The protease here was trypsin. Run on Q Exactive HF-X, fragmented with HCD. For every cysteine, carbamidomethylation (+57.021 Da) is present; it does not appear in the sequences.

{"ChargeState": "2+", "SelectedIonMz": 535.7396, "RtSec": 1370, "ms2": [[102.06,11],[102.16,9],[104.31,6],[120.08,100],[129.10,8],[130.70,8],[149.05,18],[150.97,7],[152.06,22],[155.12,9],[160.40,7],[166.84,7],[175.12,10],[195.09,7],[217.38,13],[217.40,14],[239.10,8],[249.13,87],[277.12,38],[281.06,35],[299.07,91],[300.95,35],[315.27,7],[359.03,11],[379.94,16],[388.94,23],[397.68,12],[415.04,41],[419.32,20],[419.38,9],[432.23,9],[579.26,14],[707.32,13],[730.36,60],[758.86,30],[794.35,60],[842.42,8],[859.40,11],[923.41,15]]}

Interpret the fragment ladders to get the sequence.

Precursor (2+) at m/z 535.7396: neutral mass 1069.465 Da.

Reading from the C-terminal end, the y series starts at water plus a proton (19.018):
y1 175.12: +156.10 = R
y3 432.23: +257.11 = possibly A + W, or E + Q (order not shown)
y4 579.26: +147.03 = M(+15.99)
y5 707.32: +128.06 = Q
y6 794.35: +87.03 = S
y7 923.41: +129.06 = E
Difference between MH+ and the last y ion: 147.06 = F

These steps get as far as FESQM[+15.9949][gap 257.11]R, leaving the gaps open.

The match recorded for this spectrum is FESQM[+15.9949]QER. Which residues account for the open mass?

QE accounts for the 257.11 gap (calc. 257.101).
Peptide mass: 1069.450 Da (calculated).

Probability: 0.99
Annotated peaks: imm(E) (102.06); imm(F) (120.08); y1 (175.12); a2 (249.13); b2 (277.12); y6²⁺ (397.68); y3 (432.23); y4 (579.26); y5 (707.32); y6-CH4SO (730.36); y6 (794.35); y7-CH4SO (859.40); y7 (923.41)